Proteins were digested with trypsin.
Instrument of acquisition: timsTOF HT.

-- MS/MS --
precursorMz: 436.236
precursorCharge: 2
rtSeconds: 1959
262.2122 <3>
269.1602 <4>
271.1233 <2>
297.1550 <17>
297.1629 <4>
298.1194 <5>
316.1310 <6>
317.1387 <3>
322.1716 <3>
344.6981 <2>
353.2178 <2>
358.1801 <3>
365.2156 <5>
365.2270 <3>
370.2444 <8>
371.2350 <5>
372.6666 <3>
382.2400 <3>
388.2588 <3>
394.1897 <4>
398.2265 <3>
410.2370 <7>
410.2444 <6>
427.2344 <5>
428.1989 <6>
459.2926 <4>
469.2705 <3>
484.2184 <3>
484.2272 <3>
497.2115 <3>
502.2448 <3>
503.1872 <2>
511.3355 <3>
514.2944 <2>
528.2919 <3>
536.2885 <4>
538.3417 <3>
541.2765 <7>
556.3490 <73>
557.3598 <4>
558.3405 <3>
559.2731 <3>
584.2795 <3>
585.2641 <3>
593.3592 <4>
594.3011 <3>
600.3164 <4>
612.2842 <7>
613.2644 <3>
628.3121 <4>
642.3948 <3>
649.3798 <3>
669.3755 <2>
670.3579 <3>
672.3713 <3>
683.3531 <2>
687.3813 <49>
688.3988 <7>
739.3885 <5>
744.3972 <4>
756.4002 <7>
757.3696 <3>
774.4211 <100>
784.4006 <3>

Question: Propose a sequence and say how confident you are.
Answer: PSMPAQLK
Chance of being right: 99%

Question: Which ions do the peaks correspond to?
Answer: int(PAQ) = 297.1550, b3-H2O = 298.1194, b3 = 316.1310, y3-H2O = 370.2444, y3-NH3 = 371.2350, y3 = 388.2588, p-H2O^2 = 427.2344, int(MPAQ) = 428.1989, y4 = 459.2926, b5 = 484.2184, y5 = 556.3490, b6 = 612.2842, y6-NH3 = 670.3579, y6 = 687.3813, y7-H2O = 756.4002, y7 = 774.4211

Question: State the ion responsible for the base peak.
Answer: m/z 774.4211 is identified as y7, representing the last 7 residues (SMPAQLK), charge 1+.

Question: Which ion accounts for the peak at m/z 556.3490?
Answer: Assignment for m/z 556.3490: y5, i.e. the last 5 residues (PAQLK), charge 1+.

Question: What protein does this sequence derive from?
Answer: Peptidase M12A domain-containing protein (D1632_10425, A0A3M7LB54), residues 117 to 124.

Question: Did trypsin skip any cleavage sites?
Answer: It has none.